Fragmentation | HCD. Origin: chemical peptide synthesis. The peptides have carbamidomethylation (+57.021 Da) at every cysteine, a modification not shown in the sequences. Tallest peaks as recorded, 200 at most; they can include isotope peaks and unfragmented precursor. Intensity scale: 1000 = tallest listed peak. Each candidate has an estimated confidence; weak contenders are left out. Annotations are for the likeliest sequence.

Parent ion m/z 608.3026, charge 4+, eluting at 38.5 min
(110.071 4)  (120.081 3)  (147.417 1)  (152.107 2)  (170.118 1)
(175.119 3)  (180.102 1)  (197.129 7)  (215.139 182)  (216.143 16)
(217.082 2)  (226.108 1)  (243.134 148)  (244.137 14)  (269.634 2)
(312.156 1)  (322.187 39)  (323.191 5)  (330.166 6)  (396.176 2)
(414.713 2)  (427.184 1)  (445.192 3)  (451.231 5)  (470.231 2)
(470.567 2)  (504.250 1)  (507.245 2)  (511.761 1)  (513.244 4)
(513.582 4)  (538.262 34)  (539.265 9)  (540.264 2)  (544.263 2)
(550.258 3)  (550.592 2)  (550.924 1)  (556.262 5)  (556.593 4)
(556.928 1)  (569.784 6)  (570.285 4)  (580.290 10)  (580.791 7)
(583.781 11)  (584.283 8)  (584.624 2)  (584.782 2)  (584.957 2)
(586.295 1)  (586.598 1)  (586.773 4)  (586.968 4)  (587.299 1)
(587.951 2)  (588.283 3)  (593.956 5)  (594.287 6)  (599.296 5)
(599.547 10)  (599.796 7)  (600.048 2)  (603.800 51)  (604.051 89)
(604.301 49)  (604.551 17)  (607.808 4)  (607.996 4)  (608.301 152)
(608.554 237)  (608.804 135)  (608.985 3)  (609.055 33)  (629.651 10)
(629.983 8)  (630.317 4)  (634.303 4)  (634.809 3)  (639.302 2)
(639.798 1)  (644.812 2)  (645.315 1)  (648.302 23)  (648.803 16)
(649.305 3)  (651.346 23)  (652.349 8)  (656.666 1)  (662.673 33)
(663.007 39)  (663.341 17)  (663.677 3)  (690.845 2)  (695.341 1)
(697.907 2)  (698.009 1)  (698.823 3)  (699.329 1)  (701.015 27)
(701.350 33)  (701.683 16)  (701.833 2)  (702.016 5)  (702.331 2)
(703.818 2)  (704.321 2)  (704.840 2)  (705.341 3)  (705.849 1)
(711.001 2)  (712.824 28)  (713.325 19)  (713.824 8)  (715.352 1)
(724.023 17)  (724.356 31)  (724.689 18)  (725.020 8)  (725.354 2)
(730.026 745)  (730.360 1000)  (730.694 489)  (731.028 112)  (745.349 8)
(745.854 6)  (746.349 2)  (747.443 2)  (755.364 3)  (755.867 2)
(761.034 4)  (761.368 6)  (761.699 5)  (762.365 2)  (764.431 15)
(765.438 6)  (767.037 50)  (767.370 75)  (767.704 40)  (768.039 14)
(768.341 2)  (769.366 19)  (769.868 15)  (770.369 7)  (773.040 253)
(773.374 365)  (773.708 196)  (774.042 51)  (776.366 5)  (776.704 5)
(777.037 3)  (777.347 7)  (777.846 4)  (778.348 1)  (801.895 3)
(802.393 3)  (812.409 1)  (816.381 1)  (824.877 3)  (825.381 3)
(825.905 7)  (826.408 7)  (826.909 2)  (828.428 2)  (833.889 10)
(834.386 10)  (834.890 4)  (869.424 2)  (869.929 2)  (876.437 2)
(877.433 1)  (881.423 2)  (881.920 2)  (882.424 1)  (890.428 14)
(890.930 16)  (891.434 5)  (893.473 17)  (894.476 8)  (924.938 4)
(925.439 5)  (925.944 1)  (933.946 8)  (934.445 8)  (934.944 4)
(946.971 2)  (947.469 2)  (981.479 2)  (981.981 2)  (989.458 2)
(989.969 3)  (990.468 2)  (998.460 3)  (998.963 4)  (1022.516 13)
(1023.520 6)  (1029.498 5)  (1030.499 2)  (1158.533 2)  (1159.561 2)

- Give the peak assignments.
  175.119 is y1+; 322.187 is y2+; 451.231 is y3+; 538.262 is y4+; 269.634 is y4++; 651.346 is y5+; 764.431 is y6+; 893.473 is y7+; 1022.516 is y8+; 511.761 is y8++; 580.290 is y9++; 644.812 is y10++; 701.833 is y11++; 745.349 is y12++; 801.895 is y13++; 586.968 is y14+++; 629.651 is y15+++; 662.673 is y16+++; 701.015 is y17+++; 730.026 is y18+++; 773.040 is y19+++; 243.134 is b2+; 330.166 is b3+; 445.192 is b4+; 544.263 is b5+; 828.428 is b7+; 414.713 is b7++; 704.840 is b12++; 470.231 is b12+++; 769.366 is b13++; 513.244 is b13+++; 833.889 is b14++; 556.262 is b14+++; 890.428 is b15++; 593.956 is b15+++; 946.971 is b16++; 312.156 is b3-H2O+; 427.184 is b4-H2O+; 824.877 is b14-H2O++; 825.381 is b14-NH3++; 881.423 is b15-H2O++; 881.920 is b15-NH3++; 981.479 is b17-H2O++; 215.139 is a2+; 603.800 is precursor-H2O++++; 604.051 is precursor-NH3++++; 608.301 is precursor++++; 217.082 is internal-ES; 110.071 is immonium H; 120.081 is immonium F; 216.143 is a2+ isotope; 244.137 is b2+ isotope; 323.191 is y2+ isotope; 470.567 is b12+++ isotope; 513.582 is b13+++ isotope; 539.265 is y4+ isotope; 540.264 is y4+ 2nd isotope; 556.593 is b14+++ isotope; 556.928 is b14+++ 2nd isotope; 580.791 is y9++ isotope; 587.299 is y14+++ isotope; 594.287 is b15+++ isotope; 604.301 is precursor-NH3++++ isotope; 604.551 is precursor-NH3++++ 2nd isotope; 608.554 is precursor++++ isotope; 608.804 is precursor++++ 2nd isotope; 609.055 is precursor++++ 3rd isotope; 629.983 is y15+++ isotope; 630.317 is y15+++ 2nd isotope; 645.315 is y10++ isotope; 652.349 is y5+ isotope; 663.007 is y16+++ isotope; 663.341 is y16+++ 2nd isotope; 663.677 is y16+++ 3rd isotope; 701.350 is y17+++ isotope; 701.683 is y17+++ 2nd isotope; 702.016 is y17+++ 3rd isotope; 702.331 is y11++ isotope; 705.341 is b12++ isotope; 730.360 is y18+++ isotope; 730.694 is y18+++ 2nd isotope; 731.028 is y18+++ 3rd isotope; 745.854 is y12++ isotope; 746.349 is y12++ 2nd isotope; 765.438 is y6+ isotope; 769.868 is b13++ isotope; 770.369 is b13++ 2nd isotope; 773.374 is y19+++ isotope; 773.708 is y19+++ 2nd isotope; 774.042 is y19+++ 3rd isotope; 802.393 is y13++ isotope; 834.386 is b14++ isotope; 834.890 is b14++ 2nd isotope; 882.424 is b15-NH3++ isotope; 890.930 is b15++ isotope; 891.434 is b15++ 2nd isotope; 894.476 is y7+ isotope; 947.469 is b16++ isotope; 981.981 is b17-H2O++ isotope; 1023.520 is y8+ isotope

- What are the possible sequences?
  LESDVQRISNEHEELISEFR
Posterior probability: 99%
Also possible: -